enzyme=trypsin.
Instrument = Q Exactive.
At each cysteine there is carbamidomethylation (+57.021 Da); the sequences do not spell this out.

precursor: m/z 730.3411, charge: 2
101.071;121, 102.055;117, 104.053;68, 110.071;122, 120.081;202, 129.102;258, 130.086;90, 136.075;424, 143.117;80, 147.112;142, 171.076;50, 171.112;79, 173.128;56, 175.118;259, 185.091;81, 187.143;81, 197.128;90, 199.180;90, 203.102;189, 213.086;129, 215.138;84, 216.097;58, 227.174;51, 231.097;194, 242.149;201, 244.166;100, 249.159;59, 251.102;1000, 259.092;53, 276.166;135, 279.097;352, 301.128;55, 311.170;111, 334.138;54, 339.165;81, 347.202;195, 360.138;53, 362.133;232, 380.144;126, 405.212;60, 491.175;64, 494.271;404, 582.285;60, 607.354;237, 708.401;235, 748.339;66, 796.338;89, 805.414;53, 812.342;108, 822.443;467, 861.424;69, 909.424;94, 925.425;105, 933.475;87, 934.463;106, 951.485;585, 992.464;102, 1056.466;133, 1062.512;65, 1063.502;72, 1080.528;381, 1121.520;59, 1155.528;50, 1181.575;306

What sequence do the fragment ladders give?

Precursor record: m/z 730.3411 | charge 2+ | neutral mass 1458.668 Da.

y series, C-terminal end first, starting from the mass of water plus a proton (19.018):
y1 175.118: +156.100 = R
y2 276.166: +101.048 = T
y3 347.202: +71.036 = A
y4 494.271: +147.069 = F
y5 607.354: +113.083 = L/I
y6 708.401: +101.047 = T
y7 822.443: +114.042 = N
y8 951.485: +129.042 = E
y9 1080.528: +129.043 = E
y10 1181.575: +101.047 = T
Taking the last y ion from MH+ leaves 278.10 = a gap, perhaps D + Y, or F + M

b series, read from the N-terminus, beginning at a proton (1.007):
b2 279.097: +278.090 = a gap, perhaps D + Y, or F + M, or M + M(+15.99)
b3 380.144: +101.047 = T

That gives {278.090}TEENTLFATR; these steps do not settle the rest. Any L could be I.

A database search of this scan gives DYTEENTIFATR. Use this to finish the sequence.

Gap 278.090 -> DY (278.090)
The whole peptide comes to 1458.663 Da, against 1458.668 measured.

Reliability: almost certain
Peak assignments: a2+ at 251.102; y8+ at 951.485; y7+ at 822.443; Imm-Y at 136.075; y4+ at 494.271; y9+ at 1080.528; b2+ at 279.097; y10+ at 1181.575; y1+ at 175.118; y5+ at 607.354; y6+ at 708.401; b3-H2O+ at 362.133; Imm-F at 120.081; y3+ at 347.202; internal TE at 231.097; internal TE-CO at 203.102; y2+ at 276.166; internal TE-H2O at 213.086; b3+ at 380.144; Imm-E at 102.055; y8-NH3+ at 934.463; internal TI-H2O at 197.128; y8-H2O+ at 933.475; internal TI at 215.138; internal TI-CO at 187.143; y9-NH3+ at 1063.502; y9-H2O+ at 1062.512; b4-H2O+ at 491.175; y10-H2O++ at 582.285; internal NT at 216.097; internal EE at 259.092; internal TEE at 360.138; y7-NH3+ at 805.414